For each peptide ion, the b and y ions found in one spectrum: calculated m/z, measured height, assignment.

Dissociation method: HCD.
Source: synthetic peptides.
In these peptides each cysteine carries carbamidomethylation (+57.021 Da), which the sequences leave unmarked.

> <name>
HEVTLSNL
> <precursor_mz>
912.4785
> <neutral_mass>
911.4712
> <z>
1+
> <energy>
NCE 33
# m/z (Th),int,annotation
267.109,100.0,b_2
366.177,56.0,b_3
467.225,29.0,b_4
580.309,24.0,b_5
667.341,18.0,b_6
781.384,9.0,b_7

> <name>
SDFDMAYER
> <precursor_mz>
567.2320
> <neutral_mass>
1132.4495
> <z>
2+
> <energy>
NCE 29
# m/z (Th),int,annotation
175.119,16.0,y_1
203.066,41.0,b_2
304.162,9.0,y_2
335.155,3.0,y_5^2
350.135,6.0,b_3
465.162,17.0,b_4
466.203,4.0,y_7^2
467.225,38.0,y_3
538.262,74.0,y_4
596.202,2.0,b_5
667.239,2.0,b_6
669.302,91.0,y_5
784.329,100.0,y_6
931.398,66.0,y_7
1046.425,6.0,y_8

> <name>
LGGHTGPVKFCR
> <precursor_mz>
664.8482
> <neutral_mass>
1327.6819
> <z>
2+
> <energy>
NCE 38
# m/z (Th),int,annotation
171.113,3.0,b_2
175.119,20.0,y_1
228.134,1.0,b_3
335.150,15.0,y_2
365.193,20.0,b_4
403.721,3.0,y_6^2
432.231,3.0,y_7^2
466.241,9.0,b_5
482.218,16.0,y_3
482.755,6.0,y_8^2
523.262,4.0,b_6
551.285,12.0,y_9^2
579.795,4.0,y_10^2
608.306,12.0,y_11^2
610.313,19.0,y_4
709.381,5.0,y_5
719.383,2.0,b_8
806.434,46.0,y_6
863.456,100.0,y_7
964.503,80.0,y_8
1101.562,2.0,y_9
1154.578,2.0,b_11
1158.584,2.0,y_10
1215.605,4.0,y_11

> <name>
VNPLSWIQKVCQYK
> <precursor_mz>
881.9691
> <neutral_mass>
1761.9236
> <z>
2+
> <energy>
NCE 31
# m/z (Th),int,annotation
147.113,10.0,y_1
214.119,32.0,b_2
310.176,13.0,y_2
311.171,19.0,b_3
424.255,14.0,b_4
598.265,21.0,y_4
626.829,3.0,y_9^2
670.345,12.0,y_10^2
697.334,18.0,y_5
727.385,4.0,b_12^2
775.413,100.0,y_12^2
810.451,4.0,b_7
825.429,17.0,y_6
832.435,13.0,y_13^2
953.487,26.0,y_7
1066.571,26.0,y_8
1165.673,4.0,b_10
1252.651,23.0,y_9
1339.683,39.0,y_10
1453.762,5.0,b_12
1549.820,4.0,y_12

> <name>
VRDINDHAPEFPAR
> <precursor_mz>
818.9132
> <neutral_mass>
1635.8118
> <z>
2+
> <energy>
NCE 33
# m/z (Th),int,annotation
175.119,26.1,y_1
256.177,8.7,b_2
343.209,4.3,y_3
371.204,13.0,b_3
490.277,43.5,y_4
574.278,8.7,b_10^2
633.815,4.3,y_11^2
647.812,4.3,b_11^2
713.358,100.0,b_6
716.373,21.7,y_6
787.410,17.4,y_7
850.417,8.7,b_7
921.454,17.4,b_8
924.469,95.7,y_8
1147.549,21.7,b_10
1266.623,13.0,y_11
1294.617,8.7,b_11
1381.650,8.7,y_12

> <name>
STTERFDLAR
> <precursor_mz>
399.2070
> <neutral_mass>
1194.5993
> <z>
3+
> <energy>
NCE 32
# m/z (Th),int,annotation
175.119,23.0,y_1
189.087,10.0,b_2
246.156,8.0,y_2
359.240,28.0,y_3
389.222,16.0,y_6^2
453.743,23.0,y_7^2
474.267,7.0,y_4
504.267,100.0,y_8^2
554.791,20.0,y_9^2
621.336,11.0,y_5